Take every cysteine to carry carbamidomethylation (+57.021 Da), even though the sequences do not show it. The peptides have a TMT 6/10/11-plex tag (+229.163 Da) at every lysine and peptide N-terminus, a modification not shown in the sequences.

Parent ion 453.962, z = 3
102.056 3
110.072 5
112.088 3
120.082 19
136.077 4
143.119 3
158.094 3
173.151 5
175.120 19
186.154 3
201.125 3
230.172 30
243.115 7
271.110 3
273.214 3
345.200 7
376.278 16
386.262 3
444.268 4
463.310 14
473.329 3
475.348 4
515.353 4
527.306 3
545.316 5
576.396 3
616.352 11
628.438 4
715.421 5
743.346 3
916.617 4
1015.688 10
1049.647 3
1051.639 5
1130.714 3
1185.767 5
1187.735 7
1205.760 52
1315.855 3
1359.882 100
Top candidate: DVTAVLKR
Estimated probability: 99%
Modifications: only the fixed ones; Calculated monoisotopic mass: 1358.8651 Da; Bonds covered: 6 of 7; Protein match: Phosphoribosylformylglycinamidine cyclo-ligase (purM, Q0K769); Location: 268-275; Protein's organism: Cupriavidus necator; Neutral mass: 1358.864 Da; Order not shown by the fragments: L6-K7
Labelled peaks: imm R-NH3 (112.088) | y1-NH3+ (158.094) | y1+ (175.120) | whole tag (230.172) | b1+ (345.200) | b2+ (444.268) | y2-NH3+ (515.353) | b3-H2O+ (527.306) | b3+ (545.316) | b4+ (616.352) | y3-NH3+ (628.438) | b5+ (715.421) | y6+ (916.617) | y7+ (1015.688) | b7+ (1185.767) | precursor+ (1359.882)

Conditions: This sample is of Cupriavidus necator H16 origin. Recorded for this sample: strain: H16; material: cells. Peptides were generated by digestion with trypsin. Instrument of acquisition: Q Exactive. Peaks come from MaxQuant's processed lists, in which most multiply charged fragments are given as 1+.